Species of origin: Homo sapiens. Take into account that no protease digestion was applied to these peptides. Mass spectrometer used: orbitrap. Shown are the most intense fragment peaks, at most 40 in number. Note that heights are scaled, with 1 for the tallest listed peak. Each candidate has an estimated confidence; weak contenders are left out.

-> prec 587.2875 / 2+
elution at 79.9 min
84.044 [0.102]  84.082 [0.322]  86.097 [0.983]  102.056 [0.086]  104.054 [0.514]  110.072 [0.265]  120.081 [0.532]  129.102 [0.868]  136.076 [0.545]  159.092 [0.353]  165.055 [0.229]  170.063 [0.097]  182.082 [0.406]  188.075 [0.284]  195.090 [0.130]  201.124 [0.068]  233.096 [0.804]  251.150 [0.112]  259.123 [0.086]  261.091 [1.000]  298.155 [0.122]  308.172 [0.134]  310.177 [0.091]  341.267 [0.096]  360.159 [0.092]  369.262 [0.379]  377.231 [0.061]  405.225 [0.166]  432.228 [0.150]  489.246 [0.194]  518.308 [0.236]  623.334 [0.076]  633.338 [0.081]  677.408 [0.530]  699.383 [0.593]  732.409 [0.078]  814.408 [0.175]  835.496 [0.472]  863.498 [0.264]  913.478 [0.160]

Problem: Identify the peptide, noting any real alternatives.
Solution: MEVDPIGHLY
ID confidence: 0.99

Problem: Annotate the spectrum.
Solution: {"imm E-H2O": 84.044, "imm L/I": 86.097, "imm E": 102.056, "imm M": 104.054, "imm H": 110.072, "imm Y": 136.076, "y1+": 182.082, "a2+": 233.096, "internal HL": 251.150, "b2+": 261.091, "internal IGH": 308.172, "b3+": 360.159, "internal PIGH": 405.225, "y3+": 432.228, "y4+": 489.246, "internal PIGHL": 518.308, "y6+": 699.383, "y7+": 814.408, "y8+": 913.478}

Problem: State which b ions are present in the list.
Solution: b2 and b3.